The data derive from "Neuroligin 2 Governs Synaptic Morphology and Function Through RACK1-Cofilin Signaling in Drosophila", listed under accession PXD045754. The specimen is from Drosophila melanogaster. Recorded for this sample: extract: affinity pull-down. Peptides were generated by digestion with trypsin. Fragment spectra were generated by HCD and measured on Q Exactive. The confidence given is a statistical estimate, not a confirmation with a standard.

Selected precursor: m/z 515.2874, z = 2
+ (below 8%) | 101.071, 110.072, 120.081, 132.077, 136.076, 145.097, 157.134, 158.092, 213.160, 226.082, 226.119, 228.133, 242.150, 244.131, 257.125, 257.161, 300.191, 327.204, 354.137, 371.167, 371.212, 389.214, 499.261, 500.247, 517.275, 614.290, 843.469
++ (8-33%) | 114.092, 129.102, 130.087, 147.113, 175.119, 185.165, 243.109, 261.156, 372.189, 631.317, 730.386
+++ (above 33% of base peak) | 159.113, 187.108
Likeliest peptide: SVLVNQQNK
Probability correct: 0.99
Error: -1.2 ppm; Neutral mass: 1028.560 Da; Order not shown by the fragments: S1-V2
Ions assigned:
  101.07 Q immonium
  129.10 y_1-H2O
  130.09 y_1-NH3
  147.11 y_1
  159.11 a_2
  185.17 int. VL-CO
  187.11 b_2
  213.16 int. VL
  243.11 int. NQ
  244.13 y_2-NH3
  257.13 int. QQ
  261.16 y_2
  300.19 b_3
  327.20 int. LVN
  371.17 int. NQQ
  372.19 y_3-NH3
  389.21 y_3
  499.26 y_4-H2O
  500.25 y_4-NH3
  517.28 y_4
  614.29 y_5-NH3
  631.32 y_5
  730.39 y_6
  843.47 y_7